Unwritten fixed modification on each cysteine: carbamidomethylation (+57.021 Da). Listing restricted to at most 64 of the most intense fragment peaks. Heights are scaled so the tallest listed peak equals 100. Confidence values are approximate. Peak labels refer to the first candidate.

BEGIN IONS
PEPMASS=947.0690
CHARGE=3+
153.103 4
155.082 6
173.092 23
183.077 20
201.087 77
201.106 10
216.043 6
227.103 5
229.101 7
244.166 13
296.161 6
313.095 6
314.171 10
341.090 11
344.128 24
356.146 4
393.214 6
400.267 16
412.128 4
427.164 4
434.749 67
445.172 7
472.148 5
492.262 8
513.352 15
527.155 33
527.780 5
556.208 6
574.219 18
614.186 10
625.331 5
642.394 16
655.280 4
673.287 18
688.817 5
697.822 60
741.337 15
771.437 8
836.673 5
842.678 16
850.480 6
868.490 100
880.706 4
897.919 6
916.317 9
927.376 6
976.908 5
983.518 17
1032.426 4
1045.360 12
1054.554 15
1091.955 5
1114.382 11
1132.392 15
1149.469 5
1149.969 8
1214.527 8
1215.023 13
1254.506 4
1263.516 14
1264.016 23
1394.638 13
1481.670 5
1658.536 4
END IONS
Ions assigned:
m/z 173.092: a2
m/z 183.077: b2-18
m/z 201.087: b2
m/z 201.106: internal-PM-28
m/z 216.043: Imm-Y(ph)
m/z 227.103: internal-PE
m/z 229.101: internal-PM
m/z 244.166: y2
m/z 296.161: b3-18
m/z 313.095: internal-PY[Phospho]-28
m/z 314.171: b3
m/z 341.090: internal-PY[Phospho]
m/z 344.128: internal-PMD
m/z 356.146: internal-PEE
m/z 393.214: b4-18
m/z 400.267: y3
m/z 412.128: internal-PY[Phospho]A
m/z 434.749: y7^2
m/z 445.172: internal-PMDT
m/z 472.148: internal-EVY[Phospho]
m/z 492.262: y8^2
m/z 513.352: y4
m/z 527.155: internal-PY[Phospho]AD
m/z 527.780: y9^2
m/z 574.219: internal-PMDTE
m/z 625.331: internal-PEEIR
m/z 642.394: y5
m/z 673.287: internal-PMDTEV
m/z 688.817: y11-18^2
m/z 697.822: y11^2
m/z 741.337: y12^2
m/z 771.437: y6
m/z 842.678: y20^3
m/z 850.480: y7-18
m/z 868.490: y7
m/z 927.376: y14^2
m/z 976.908: y15^2
m/z 983.518: y8
m/z 1032.426: y16-18^2
m/z 1054.554: y9
m/z 1091.955: y17^2
m/z 1149.469: y18^2
m/z 1149.969: y18^2+i
m/z 1254.506: y20-18^2
m/z 1263.516: y20^2
m/z 1264.016: y20^2+i
m/z 1394.638: y11
m/z 1481.670: y12
Best hit: EALPMDTEVY[Phospho]ESPY[Phospho]ADPEEIRPK [0.98]
Formula: C118H181N27O48P2S; Monoisotopic mass: 2838.1748 Da; Explained intensity: 86%; Observed mass: 2838.185 Da; Order not fixed by the main ion series: E1-A2, P4-M5, T7-E8, Y10-E11, P13-Y14, P22-K23

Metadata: Experimental condition: run type: standard; material: synthetic phosphopeptide library; library pool: 4. Origin: chemical peptide synthesis.